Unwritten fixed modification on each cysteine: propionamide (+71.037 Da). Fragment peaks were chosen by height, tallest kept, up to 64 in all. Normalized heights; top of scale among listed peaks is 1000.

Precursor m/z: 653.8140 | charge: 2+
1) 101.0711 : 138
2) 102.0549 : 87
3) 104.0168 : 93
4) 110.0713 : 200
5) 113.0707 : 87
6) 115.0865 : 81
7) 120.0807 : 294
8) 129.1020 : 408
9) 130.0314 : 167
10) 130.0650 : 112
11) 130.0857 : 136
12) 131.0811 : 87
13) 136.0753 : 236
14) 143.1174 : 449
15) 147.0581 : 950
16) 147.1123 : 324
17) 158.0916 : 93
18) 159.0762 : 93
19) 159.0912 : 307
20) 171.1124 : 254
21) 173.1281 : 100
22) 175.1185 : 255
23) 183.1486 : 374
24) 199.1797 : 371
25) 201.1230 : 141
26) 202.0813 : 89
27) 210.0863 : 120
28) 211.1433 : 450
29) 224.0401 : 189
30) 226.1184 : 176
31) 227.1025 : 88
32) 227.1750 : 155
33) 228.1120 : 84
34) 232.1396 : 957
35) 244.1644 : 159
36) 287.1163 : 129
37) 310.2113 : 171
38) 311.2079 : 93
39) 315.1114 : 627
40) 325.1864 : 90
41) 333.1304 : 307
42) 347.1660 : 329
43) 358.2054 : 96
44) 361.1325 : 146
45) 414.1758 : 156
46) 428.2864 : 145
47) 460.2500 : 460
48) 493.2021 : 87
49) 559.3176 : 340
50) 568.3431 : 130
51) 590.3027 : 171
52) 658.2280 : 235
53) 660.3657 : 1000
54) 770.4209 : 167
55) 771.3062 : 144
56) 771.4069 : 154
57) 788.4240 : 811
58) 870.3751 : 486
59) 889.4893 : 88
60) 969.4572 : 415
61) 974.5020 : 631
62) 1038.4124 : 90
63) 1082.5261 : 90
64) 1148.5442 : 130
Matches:
1. GTCWQTVIDGR, 99%
Elemental formula: C55H87N17O18S; Monoisotopic mass: 1305.6136 Da; Share of listed intensity explained: 39%; Cleavages seen: 9 of 10; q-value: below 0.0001; Species: Homo sapiens; Observed mass: 1305.613 Da; Order taken from the database: G1-T2
Assignments: {"175.1185": "y1", "232.1396": "y2", "347.1660": "y3", "460.2500": "y4", "559.3176": "y5", "660.3657": "y6", "788.4240": "y7", "974.5020": "y8", "1148.5442": "y9", "159.0762": "b2", "158.0916": "y1-NH3", "315.1114": "b3-H2O", "131.0811": "a2", "101.0711": "immonium Q", "159.0912": "immonium W"}

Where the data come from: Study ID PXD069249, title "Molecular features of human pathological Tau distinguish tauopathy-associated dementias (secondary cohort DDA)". Material from Homo sapiens was analysed. Digestion: trypsin. Measured on Q Exactive HF (HCD).